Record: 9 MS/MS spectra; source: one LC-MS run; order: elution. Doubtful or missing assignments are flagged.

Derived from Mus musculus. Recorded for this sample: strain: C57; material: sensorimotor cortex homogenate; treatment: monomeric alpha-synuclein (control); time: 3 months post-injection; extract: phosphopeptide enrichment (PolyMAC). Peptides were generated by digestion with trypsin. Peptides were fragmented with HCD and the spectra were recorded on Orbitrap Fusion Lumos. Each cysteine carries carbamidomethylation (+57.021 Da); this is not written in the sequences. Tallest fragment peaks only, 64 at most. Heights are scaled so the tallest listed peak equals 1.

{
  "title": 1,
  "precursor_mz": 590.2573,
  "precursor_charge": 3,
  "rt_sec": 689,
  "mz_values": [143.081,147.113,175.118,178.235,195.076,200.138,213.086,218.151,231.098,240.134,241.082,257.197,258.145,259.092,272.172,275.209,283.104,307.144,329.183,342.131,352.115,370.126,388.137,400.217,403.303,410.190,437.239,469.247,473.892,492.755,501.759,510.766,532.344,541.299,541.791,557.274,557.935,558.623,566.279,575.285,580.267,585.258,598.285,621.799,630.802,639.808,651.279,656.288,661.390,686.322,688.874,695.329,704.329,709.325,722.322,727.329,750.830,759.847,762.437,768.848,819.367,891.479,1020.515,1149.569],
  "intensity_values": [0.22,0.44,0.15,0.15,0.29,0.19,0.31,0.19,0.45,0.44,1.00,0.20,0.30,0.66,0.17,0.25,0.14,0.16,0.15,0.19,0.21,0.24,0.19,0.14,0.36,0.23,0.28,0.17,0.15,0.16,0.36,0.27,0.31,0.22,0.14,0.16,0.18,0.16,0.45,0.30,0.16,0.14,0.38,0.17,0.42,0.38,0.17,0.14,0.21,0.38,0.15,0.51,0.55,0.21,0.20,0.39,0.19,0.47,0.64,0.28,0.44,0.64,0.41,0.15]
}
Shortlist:
1. SGSS[Phospho]PPKQTPAESQCK: 40%
2. SGSSPPKQT[Phospho]PAESQCK: 20%
3. S[Phospho]GSSPPKQTPAESQCK: 15%
4. SGS[Phospho]SPPKQTPAESQCK: 10%
Same sequence; the site is what is uncertain.
Ion assignments (first sequence): 147.113 (y1); 307.144 (y2); 410.190 (y7(2+)); 510.766 (b11-98(2+)); 575.285 (b12-98(2+)); 580.267 (y10-17(2+)); 651.279 (y5); 722.322 (y6); 819.367 (y7); 1020.515 (b11-98); 1149.569 (b12-98)

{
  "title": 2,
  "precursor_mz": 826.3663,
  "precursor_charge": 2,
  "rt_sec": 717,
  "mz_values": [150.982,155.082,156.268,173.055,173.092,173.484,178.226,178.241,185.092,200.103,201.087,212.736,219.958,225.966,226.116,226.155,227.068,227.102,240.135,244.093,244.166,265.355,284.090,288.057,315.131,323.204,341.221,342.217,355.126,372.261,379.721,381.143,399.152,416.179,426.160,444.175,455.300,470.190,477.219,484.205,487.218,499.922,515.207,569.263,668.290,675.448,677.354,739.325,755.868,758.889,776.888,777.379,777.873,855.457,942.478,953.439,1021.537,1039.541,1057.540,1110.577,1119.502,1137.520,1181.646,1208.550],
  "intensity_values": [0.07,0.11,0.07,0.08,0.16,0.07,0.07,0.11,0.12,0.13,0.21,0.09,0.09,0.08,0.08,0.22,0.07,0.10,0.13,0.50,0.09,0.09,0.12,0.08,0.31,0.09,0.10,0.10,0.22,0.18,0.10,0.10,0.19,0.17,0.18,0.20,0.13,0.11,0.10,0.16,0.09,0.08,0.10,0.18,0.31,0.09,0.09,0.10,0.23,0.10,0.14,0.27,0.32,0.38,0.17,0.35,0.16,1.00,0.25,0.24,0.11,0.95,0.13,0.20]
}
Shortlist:
1. AEDGAAPSPSSET[Phospho]PKK: 80%
2. other: 20%
Ion assignments: 173.055 (int(DG)); 173.092 (a2); 185.092 (int(PS)); 200.103 (int(GAA)); 201.087 (b2); 226.155 (int(PK)); 240.135 (int(AAP)); 244.093 (int(DGA)); 315.131 (int(DGAA)); 355.126 (b4-18); 372.261 (y3); 416.179 (a5); 426.160 (b5-18); 444.175 (b5); 455.300 (y4-98); 477.219 (y8(2+)); 487.218 (a6); 515.207 (b6); 569.263 (y10(2+)); 777.379 (precursor-98(2+)); 855.457 (y8-98); 942.478 (y9-98); 953.439 (y8); 1039.541 (y10-98); 1110.577 (y11-98); 1119.502 (y10-18); 1137.520 (y10); 1208.550 (y11)

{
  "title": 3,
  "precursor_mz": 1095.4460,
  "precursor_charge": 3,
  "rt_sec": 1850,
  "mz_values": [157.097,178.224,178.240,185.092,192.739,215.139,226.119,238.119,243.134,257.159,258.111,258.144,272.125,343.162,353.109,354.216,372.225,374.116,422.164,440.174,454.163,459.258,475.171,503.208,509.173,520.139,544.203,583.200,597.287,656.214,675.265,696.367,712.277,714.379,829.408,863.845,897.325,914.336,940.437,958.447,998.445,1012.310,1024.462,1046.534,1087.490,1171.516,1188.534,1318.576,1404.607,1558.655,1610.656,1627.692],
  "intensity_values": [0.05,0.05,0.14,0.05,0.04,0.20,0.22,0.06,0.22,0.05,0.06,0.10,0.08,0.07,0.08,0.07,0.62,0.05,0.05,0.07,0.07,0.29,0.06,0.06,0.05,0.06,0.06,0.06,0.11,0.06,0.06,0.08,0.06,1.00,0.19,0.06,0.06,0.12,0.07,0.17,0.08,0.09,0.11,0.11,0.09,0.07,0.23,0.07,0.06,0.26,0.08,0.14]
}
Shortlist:
1. ELVGDTGSQEGDNEQPS[Phospho]GSETEEDPSASPQK: 55%
2. ELVGDTGS[Phospho]QEGDNEQPSGSETEEDPSASPQK: 15%
3. ELVGDTGSQEGDNEQPSGS[Phospho]ETEEDPSASPQK: 10%
4. ELVGDT[Phospho]GSQEGDNEQPSGSETEEDPSASPQK: 10%
Same sequence; the site is what is uncertain.
Ion assignments (first sequence): 157.097 (int(VG)); 185.092 (int(PS)); 215.139 (a2); 226.119 (int(QP)); 243.134 (b2); 257.159 (y2-18); 258.144 (y2-17); 272.125 (int(VGD)); 343.162 (int(PSAS)); 354.216 (y3-18); 372.225 (y3); 374.116 (int(EED)); 459.258 (y4); 475.171 (int(TEED)); 597.287 (b6-18); 696.367 (y7-18); 714.379 (y7); 829.408 (y8); 940.437 (y9-18); 958.447 (y9); 998.445 (b10-18); 1087.490 (y10); 1171.516 (y11-17); 1188.534 (y11); 1404.607 (y13); 1627.692 (y16-98)

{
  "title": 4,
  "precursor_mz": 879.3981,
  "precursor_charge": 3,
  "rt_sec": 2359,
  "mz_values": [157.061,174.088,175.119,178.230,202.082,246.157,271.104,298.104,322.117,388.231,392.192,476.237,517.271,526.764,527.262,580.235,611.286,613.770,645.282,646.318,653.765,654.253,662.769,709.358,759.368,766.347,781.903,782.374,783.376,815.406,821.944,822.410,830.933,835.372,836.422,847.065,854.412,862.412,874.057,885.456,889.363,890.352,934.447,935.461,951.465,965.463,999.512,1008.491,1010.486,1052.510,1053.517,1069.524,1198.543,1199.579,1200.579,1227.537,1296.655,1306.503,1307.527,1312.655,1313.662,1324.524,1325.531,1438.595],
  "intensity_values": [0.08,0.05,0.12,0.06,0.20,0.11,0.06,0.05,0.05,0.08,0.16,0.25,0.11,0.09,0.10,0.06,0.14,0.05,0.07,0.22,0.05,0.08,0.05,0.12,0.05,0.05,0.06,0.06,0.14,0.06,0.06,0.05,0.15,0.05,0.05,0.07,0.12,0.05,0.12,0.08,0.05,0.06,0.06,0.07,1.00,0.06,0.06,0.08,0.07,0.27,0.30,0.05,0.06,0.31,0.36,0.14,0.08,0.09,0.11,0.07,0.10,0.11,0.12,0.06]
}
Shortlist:
1. NSS[Phospho]PRSPTNSSEIFTPAHEENVR: 60%
2. NSSPRS[Phospho]PTNSSEIFTPAHEENVR: 35%
Same sequence; the site is what is uncertain.
Ion assignments (first sequence): 174.088 (a2); 175.119 (y1); 202.082 (b2); 271.104 (b3-98); 388.231 (y3); 392.192 (y6(2+)); 476.237 (y8(2+)); 517.271 (y4); 526.764 (y9(2+)); 527.262 (y9(2+) M+1); 611.286 (b6-98); 613.770 (b12-98(2+)); 646.318 (y5); 653.765 (b12-18(2+)); 654.253 (b12-17(2+)); 662.769 (b12(2+)); 766.347 (y6-17); 783.376 (y6); 854.412 (y7); 889.363 (b8-18); 890.352 (b8-17); 934.447 (y8-17); 951.465 (y8); 1052.510 (y9); 1053.517 (y9 M+1); 1199.579 (y10); 1200.579 (y10 M+1); 1306.503 (b12-18); 1312.655 (y11); 1313.662 (y11 M+1); 1324.524 (b12); 1325.531 (b12 M+1)

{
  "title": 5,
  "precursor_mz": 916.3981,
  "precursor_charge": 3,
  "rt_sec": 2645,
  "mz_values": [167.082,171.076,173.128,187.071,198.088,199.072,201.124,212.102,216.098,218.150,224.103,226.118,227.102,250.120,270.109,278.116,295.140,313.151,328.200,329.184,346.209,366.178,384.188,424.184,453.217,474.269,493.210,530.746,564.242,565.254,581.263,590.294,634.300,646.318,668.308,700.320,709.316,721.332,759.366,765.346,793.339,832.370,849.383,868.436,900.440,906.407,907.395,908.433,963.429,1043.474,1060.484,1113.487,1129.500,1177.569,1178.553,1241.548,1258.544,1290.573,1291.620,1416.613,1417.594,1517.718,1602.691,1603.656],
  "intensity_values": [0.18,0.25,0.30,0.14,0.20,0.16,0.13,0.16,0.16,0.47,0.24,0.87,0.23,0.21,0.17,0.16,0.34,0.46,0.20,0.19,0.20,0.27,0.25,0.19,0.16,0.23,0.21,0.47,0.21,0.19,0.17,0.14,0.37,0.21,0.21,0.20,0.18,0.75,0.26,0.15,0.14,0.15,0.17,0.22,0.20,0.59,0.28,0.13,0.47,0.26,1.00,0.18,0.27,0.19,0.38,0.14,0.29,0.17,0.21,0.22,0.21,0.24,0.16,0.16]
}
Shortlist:
1. QSPQSASLTFGEGTES[Phospho]PGGQSCQQAK: 95%
Calculated mass: 2746.1542 Da | Share of listed intensity explained: 60%
Ion assignments: 187.071 (int(GE)); 198.088 (b2-18); 199.072 (b2-17); 201.124 (y2-17); 212.102 (int(PGG)); 216.098 (b2); 218.150 (y2); 226.118 (int(PQ)); 295.140 (b3-18); 313.151 (b3); 328.200 (y3-18); 329.184 (y3-17); 346.209 (y3); 384.188 (int(PQSA)); 424.184 (b4-17); 474.269 (y4); 530.746 (y10(2+)); 565.254 (y11-98(2+)); 581.263 (b6-18); 634.300 (y5); 668.308 (b7-18); 721.332 (y6); 832.370 (y7-17); 849.383 (y7); 900.440 (b9); 906.407 (y8); 963.429 (y9); 1060.484 (y10); 1129.500 (y11-98); 1258.544 (y12-98); 1416.613 (y14-98); 1602.691 (y16-98)

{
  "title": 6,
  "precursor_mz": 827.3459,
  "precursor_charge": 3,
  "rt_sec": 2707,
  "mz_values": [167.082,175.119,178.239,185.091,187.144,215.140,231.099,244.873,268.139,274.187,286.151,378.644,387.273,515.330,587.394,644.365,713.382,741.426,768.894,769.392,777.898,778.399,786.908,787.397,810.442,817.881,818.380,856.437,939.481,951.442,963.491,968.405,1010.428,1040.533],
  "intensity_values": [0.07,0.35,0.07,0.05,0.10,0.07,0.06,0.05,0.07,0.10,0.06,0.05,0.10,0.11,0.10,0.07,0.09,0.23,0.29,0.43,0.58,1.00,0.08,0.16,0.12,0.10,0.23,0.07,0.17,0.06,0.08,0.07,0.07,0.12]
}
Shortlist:
1. TLKES[Phospho]DSAEGDETES[Phospho]PEQLVR: 50%
2. TLKESDS[Phospho]AEGDETES[Phospho]PEQLVR: 45%
3. T[Phospho]LKESDSAEGDETES[Phospho]PEQLVR: 5%
Same sequence; the site is what is uncertain.
Ion assignments (first sequence): 175.119 (y1); 187.144 (a2); 215.140 (b2); 274.187 (y2); 387.273 (y3); 515.330 (y4); 644.365 (y5); 741.426 (y6); 810.442 (y7-98); 939.481 (y8-98); 1040.533 (y9-98)

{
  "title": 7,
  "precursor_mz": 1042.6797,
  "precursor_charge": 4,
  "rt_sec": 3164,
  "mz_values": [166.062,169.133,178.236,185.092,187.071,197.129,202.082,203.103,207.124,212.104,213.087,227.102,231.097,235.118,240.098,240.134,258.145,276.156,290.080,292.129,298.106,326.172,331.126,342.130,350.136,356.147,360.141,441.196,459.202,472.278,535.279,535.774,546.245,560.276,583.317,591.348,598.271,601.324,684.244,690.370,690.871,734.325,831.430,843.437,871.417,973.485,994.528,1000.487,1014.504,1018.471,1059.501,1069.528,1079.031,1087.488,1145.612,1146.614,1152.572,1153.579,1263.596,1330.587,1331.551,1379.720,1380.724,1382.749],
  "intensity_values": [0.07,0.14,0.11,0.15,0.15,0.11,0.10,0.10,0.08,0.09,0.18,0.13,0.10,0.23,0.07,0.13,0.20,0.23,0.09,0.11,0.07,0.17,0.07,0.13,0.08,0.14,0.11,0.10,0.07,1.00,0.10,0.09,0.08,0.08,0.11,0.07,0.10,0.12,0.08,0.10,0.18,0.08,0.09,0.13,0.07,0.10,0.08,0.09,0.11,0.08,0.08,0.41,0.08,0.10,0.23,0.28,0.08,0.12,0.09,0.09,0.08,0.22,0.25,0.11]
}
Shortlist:
1. ETEVSKGSAES[Phospho]PDEGITTTEGEGECEQT[Phospho]PEELEPVEK: 55%
2. ETEVSKGSAES[Phospho]PDEGIT[Phospho]TTEGEGECEQTPEELEPVEK: 5%
3. ETEVSKGSAES[Phospho]PDEGITT[Phospho]TEGEGECEQTPEELEPVEK: 5%
4. ETEVSKGSAES[Phospho]PDEGITTT[Phospho]EGEGECEQTPEELEPVEK: 5%
5. other: 30%
Same sequence; the site is what is uncertain.
Ion assignments (first sequence): 169.133 (int(PV-28)); 187.071 (int(EG)); 197.129 (int(PV)); 203.103 (a2); 213.087 (b2-18); 227.102 (int(PE)); 231.097 (b2); 258.145 (y2-18); 276.156 (y2); 290.080 (int(EC)); 326.172 (int(EPV)); 342.130 (b3-18); 356.147 (int(PEE)); 360.141 (b3); 441.196 (b4-18); 459.202 (b4); 472.278 (y4); 535.279 (y9(2+)); 546.245 (b5); 583.317 (y5-18); 598.271 (int(PEELE)); 601.324 (y5); 843.437 (y7); 871.417 (b9-18); 1018.471 (b10); 1069.528 (y9); 1087.488 (b11-98); 1152.572 (y10-98)

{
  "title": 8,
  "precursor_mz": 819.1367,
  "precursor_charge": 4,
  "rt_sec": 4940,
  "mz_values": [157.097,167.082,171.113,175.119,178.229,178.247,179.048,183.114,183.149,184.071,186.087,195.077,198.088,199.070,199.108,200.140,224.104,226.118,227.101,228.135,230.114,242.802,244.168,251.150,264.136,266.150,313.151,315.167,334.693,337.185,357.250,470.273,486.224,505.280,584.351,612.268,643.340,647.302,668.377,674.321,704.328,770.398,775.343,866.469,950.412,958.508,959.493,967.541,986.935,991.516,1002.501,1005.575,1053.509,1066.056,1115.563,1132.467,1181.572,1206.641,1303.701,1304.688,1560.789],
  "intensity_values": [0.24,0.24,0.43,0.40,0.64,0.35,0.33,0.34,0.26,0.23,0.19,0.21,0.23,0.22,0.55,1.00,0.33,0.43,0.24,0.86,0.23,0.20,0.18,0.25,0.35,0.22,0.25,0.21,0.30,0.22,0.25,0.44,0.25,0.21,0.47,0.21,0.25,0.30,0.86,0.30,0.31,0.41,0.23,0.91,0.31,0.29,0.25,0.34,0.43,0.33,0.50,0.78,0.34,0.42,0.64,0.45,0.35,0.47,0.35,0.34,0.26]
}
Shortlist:
1. S[Phospho]PGAFDMSGVGGSLAESVGSPPPAATPTPTPPTR: 30%
2. SPGAFDMS[Phospho]GVGGSLAESVGSPPPAATPTPTPPTR: 25%
3. SPGAFDMSGVGGSLAESVGS[Phospho]PPPAATPTPTPPTR: 15%
4. SPGAFDMSGVGGSLAES[Phospho]VGSPPPAATPTPTPPTR: 5%
5. other: 25%
Same sequence; the site is what is uncertain.
Ion assignments (first sequence): 167.082 (b2-98); 175.119 (y1); 224.104 (b3-98); 226.118 (int(PGA)); 266.150 (int(PPA)); 315.167 (int(GGSL)); 334.693 (y6(2+)); 337.185 (int(PPAA)); 470.273 (y4); 643.340 (y13-18(2+)); 668.377 (y6); 866.469 (y8); 1066.056 (y22(2+)); 1132.467 (b13-98); 1206.641 (y12); 1303.701 (y13)

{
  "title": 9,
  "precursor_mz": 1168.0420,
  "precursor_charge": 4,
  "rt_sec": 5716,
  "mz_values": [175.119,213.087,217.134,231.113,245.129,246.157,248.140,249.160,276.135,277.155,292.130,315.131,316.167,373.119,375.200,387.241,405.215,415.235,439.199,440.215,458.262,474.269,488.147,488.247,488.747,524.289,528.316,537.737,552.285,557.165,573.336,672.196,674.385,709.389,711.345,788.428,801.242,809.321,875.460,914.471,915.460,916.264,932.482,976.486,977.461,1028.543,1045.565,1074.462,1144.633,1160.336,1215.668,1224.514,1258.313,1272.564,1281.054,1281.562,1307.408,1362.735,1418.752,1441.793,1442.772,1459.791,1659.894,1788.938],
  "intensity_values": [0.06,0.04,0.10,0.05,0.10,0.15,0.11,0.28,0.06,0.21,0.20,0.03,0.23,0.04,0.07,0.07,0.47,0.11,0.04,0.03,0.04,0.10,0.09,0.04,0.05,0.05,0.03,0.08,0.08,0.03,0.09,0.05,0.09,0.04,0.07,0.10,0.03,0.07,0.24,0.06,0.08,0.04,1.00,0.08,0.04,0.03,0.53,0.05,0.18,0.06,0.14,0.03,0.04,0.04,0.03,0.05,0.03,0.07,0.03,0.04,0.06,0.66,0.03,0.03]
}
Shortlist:
1. IYQFPDCDS[Phospho]DEDEDFKLQDQALKESIPFAVIGSNTVVEAR: 80%
2. IYQFPDCDSDEDEDFKLQDQALKES[Phospho]IPFAVIGSNTVVEAR: 10%
Same sequence; the site is what is uncertain.
Ion assignments (first sequence): 175.119 (y1); 213.087 (int(PD)); 217.134 (int(FP-28)); 245.129 (int(FP)); 246.157 (y2); 248.140 (int(QF-28)); 249.160 (a2); 276.135 (int(QF)); 277.155 (b2); 292.130 (int(YQ)); 315.131 (int(DQA)); 316.167 (int(PFA)); 373.119 (int(PDC)); 375.200 (y3); 405.215 (b3); 415.235 (int(PFAV)); 439.199 (int(YQF)); 458.262 (int(LKES)); 474.269 (y4); 488.147 (int(PDCD)); 524.289 (a4); 528.316 (int(PFAVI)); 552.285 (b4); 573.336 (y5); 674.385 (y6); 788.428 (y7); 875.460 (y8); 914.471 (y9-18); 915.460 (y9-17); 932.482 (y9); 1028.543 (y10-17); 1045.565 (y10); 1144.633 (y11); 1215.668 (y12); 1362.735 (y13); 1441.793 (y14-18); 1442.772 (y14-17); 1459.791 (y14); 1659.894 (y16); 1788.938 (y17)